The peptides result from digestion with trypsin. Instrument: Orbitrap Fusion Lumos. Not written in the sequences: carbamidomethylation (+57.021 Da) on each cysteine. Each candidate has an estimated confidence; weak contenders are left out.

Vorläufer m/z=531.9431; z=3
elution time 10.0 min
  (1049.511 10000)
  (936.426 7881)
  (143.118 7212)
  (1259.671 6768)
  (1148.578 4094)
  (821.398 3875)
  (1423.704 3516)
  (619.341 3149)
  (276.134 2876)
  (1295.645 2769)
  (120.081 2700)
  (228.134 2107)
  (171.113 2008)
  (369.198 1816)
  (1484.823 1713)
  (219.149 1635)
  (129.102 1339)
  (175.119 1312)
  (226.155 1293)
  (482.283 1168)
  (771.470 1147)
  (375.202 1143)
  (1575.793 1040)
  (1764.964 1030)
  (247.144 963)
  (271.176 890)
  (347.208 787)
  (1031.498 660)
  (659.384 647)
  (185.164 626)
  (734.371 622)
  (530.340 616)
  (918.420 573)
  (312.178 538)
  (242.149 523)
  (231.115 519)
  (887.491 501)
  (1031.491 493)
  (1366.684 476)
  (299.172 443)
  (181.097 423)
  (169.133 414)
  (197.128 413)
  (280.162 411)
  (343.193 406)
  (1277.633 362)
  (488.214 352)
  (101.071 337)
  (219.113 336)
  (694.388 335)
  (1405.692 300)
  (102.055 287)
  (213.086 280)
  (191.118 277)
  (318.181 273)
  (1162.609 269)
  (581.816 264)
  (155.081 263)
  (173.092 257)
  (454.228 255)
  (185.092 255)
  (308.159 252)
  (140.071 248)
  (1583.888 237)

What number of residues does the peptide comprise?
Its length is 15 residues.

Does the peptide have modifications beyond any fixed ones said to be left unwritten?
None.

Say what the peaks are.
m/z 175.119: y1
m/z 312.178: y2
m/z 369.198: y3
m/z 482.283: y4
m/z 619.341: y5
m/z 734.371: y6
m/z 821.398: y7
m/z 936.426: y8
m/z 1049.511: y9
m/z 1148.578: y10
m/z 1295.645: y11
m/z 1366.684: y12
m/z 1423.704: y13
m/z 171.113: b2
m/z 228.134: b3
m/z 299.172: b4
m/z 918.420: y8-H2O
m/z 1031.498: y9-H2O
m/z 1277.633: y11-H2O
m/z 1405.692: y13-H2O
m/z 143.118: a2
m/z 271.176: a4
m/z 191.118: internal-AF-CO
m/z 219.113: internal-AF
m/z 219.149: internal-FV-CO
m/z 242.149: internal-LGA
m/z 247.144: internal-FV
m/z 276.134: internal-GAF
m/z 318.181: internal-AFV
m/z 375.202: internal-GAFV
m/z 120.081: immonium F

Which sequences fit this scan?
1. GLGAFVIDSDHLGHR (prob. 0.99)
Looks chimeric with: ETLQAVPKPGAFDLEQVKR (4+), giving y4 530.340, y5 659.384, y7 887.491, y11 1259.671, y13 1484.823, y14 1583.888